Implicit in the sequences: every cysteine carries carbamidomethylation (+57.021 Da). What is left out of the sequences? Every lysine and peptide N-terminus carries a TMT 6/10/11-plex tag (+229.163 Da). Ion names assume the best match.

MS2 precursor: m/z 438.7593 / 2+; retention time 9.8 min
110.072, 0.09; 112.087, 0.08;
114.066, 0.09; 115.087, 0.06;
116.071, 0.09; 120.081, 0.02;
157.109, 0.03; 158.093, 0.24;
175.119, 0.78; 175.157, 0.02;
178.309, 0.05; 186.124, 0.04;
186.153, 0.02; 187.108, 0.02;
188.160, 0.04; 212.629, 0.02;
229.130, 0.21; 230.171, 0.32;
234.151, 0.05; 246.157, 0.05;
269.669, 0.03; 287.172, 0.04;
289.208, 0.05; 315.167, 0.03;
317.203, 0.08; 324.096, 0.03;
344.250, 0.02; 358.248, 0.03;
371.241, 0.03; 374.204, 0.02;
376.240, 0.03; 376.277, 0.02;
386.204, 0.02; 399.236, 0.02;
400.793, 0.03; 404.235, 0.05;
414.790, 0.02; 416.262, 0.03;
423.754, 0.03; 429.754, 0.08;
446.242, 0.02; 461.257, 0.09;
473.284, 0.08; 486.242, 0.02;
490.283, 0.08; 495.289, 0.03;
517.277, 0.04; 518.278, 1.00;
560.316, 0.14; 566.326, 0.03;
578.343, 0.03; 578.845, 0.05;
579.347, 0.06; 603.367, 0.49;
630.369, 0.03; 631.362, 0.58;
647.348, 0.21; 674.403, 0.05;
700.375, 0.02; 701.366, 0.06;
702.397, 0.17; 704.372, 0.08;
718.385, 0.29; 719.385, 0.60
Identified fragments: {"175.119": "y1", "246.157": "y2", "416.262": "y4", "473.284": "y5", "560.316": "y6", "317.203": "b1", "404.235": "b2", "461.257": "b3", "518.278": "b4", "631.362": "b5", "702.397": "b6", "157.109": "y1-H2O", "158.093": "y1-NH3", "229.130": "y2-NH3", "399.236": "y4-NH3", "289.208": "a1", "376.240": "a2", "490.283": "a4", "603.367": "a5", "674.403": "a6", "429.754": "parent-H2O++", "315.167": "int(SGGI)", "112.087": "R-NH3 immonium", "230.171": "intact tag"}
Possible peptides:
1. SSGGIAR: 0.99
PTMs: only the fixed ones | Calculated mass: 875.5028 Da | Bond coverage: 6 of 6 | Precursor neutral mass: 875.504 Da | Order not fixed by the main ion series: none

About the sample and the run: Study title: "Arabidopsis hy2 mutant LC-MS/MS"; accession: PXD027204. The biological material was derived from Arabidopsis thaliana. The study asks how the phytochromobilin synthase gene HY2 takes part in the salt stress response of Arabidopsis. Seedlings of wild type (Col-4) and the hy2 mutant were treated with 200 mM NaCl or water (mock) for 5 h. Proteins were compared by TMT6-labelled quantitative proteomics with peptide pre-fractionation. Sample conditions: strain: Col-4; material: seedlings; genotype: wild type; medium: half-strength Murashige and Skoog, 1% sucrose, agar; fraction: 5. Protease: trypsin. MS instrument: Orbitrap Fusion Lumos | fragmentation: HCD.